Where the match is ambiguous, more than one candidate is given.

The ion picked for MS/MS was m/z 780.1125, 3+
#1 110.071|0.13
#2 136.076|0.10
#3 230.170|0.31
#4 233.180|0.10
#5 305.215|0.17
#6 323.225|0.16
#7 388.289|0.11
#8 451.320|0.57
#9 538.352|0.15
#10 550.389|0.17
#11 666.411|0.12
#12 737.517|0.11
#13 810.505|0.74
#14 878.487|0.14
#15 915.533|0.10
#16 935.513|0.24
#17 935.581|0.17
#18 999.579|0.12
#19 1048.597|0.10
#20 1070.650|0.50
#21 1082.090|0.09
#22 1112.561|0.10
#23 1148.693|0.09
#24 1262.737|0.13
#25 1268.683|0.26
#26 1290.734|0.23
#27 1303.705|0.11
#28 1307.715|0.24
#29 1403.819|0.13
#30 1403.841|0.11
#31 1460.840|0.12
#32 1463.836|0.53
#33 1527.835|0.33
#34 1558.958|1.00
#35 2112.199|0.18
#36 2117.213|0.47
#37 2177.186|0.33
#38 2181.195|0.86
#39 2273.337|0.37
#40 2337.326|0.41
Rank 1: (tmtpro)-K(tmtpro)AFN(deam)GYLGPDQSK(tmtpro) [98%]
Monoisotopic mass: 2337.3150 Da; Mass error: +0.3 ppm; Intensity explained: 30%; Bond coverage: 8 of 12; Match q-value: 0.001; From protein: S-formylglutathione hydrolase (Esd, B0BNE5); Residues: 186-198; Organism: Rattus norvegicus; Measured neutral mass: 2337.316 Da
Annotated peaks: 451.320 -> y1 | 538.352 -> y2 | 666.411 -> y3 | 878.487 -> y5 | 935.513 -> y6 | 1048.597 -> y7 | 1268.683 -> y9 | 737.517 -> b1 | 1070.650 -> b4 | 1290.734 -> b6 | 1403.819 -> b7 | 1460.840 -> b8 | 1262.737 -> a6 | 136.076 -> imm(Y) | 305.215 -> cleaved tag

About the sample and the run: Source organism: Rattus norvegicus. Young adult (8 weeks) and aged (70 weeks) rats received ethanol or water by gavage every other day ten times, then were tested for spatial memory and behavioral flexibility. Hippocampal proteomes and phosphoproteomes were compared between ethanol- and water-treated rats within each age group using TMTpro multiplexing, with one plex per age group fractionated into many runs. Sample conditions: material: hippocampus; time: young adult (8 weeks old at start); tmt mix: ethanol gavage and water gavage rats; fraction: 10. The peptides come from proteins digested with trypsin. Tandem mass spectra were obtained on Q Exactive HF.